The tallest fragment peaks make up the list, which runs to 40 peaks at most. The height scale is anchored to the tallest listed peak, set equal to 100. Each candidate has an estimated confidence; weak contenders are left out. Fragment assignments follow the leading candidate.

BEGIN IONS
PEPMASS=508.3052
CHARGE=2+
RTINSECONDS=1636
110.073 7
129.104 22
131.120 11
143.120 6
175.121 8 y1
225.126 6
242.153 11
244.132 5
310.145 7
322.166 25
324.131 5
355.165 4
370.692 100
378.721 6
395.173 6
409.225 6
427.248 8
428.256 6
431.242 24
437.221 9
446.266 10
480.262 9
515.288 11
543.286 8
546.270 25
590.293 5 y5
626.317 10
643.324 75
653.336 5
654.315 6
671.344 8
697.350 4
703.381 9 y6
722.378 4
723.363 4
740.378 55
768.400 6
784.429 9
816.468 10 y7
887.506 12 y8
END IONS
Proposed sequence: KAILNTAER [90%]
Calculated mass: 1014.5822 Da; Error: +13.4 ppm; Cleavages seen: 5 of 8; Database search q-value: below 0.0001; Neutral mass: 1014.596 Da

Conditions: Recorded for this sample: material: bacterial cells; medium: meat simulation medium; time: exponential growth phase. Peptides were generated by digestion with trypsin. Run on Q Exactive HF-X, fragmented with HCD.